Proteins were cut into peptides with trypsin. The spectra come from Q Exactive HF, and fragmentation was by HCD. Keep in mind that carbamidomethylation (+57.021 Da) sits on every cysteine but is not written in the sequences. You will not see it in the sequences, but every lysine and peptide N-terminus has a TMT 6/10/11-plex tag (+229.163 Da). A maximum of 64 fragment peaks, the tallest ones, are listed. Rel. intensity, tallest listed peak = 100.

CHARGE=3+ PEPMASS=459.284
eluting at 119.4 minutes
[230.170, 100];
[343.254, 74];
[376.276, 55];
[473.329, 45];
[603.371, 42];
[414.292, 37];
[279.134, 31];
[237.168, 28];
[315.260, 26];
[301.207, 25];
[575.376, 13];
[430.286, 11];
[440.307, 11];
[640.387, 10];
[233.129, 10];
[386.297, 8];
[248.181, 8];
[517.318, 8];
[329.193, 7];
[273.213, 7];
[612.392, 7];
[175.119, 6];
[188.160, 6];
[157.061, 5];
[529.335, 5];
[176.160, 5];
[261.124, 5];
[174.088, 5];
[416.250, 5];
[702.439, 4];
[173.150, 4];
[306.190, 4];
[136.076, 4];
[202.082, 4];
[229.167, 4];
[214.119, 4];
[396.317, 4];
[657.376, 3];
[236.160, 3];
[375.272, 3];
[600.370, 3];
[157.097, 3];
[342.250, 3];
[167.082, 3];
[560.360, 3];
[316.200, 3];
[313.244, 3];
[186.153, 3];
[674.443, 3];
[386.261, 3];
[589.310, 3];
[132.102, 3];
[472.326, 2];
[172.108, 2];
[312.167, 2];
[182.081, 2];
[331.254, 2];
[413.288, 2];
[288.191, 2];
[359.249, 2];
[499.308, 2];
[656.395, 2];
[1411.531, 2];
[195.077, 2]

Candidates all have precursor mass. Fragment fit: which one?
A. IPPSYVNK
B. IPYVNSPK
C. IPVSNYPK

B, namely IPYVNSPK.

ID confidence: confident, 99%
Ion assignments: 230.17 tag ion | 343.25 b1+ | 376.28 y1+ | 473.33 y2+ | 603.37 b3+ | 237.17 y2++ | 315.26 a1+ | 575.38 a3+ | 440.31 b2+ | 233.13 internal-PY-CO | 329.19 y4-NH3++ | 261.12 internal-PY | 174.09 internal-NS-CO | 702.44 b4+ | 136.08 Imm-Y | 202.08 internal-NS | 214.12 internal-VN | 657.38 y4-NH3+ | 560.36 y3+ | 674.44 a4+ | 359.25 y1-NH3+ | 656.40 y4-H2O+